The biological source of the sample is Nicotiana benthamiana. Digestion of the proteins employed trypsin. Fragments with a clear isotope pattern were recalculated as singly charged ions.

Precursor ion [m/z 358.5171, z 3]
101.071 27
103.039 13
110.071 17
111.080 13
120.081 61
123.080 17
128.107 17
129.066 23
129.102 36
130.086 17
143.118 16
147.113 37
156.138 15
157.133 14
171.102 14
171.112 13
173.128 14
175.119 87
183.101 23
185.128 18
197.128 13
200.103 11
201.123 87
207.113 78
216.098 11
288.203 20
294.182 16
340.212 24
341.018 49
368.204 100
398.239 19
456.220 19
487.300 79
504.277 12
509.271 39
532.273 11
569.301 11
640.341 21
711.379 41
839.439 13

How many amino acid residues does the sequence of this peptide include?
The peptide is 11 residues long.

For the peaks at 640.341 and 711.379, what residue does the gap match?
A difference of 71.038 is observed; it matches alanine (A), residue mass 71.037.

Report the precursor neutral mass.
Taking the proton mass 1.00728 off the m/z and then multiplying by 3 gives 1072.529 Da.

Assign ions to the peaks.
110.071: immonium H; 120.081: immonium F; 129.102: y1-H2O; 130.086: y1-NH3; 147.113: y1; 200.103: int GAA; 207.113: a2; 456.220: y4; 569.301: y5; 640.341: y6; 711.379: y7; 839.439: y9

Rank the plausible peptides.
SFGAAAIHGDK, very strong

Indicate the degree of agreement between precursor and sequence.
The mass error is -0.6 ppm, as the calculated m/z is 358.5173.

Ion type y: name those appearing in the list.
y1, y4, y5, y6, y7 and y9.

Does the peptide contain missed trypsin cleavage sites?
There are none.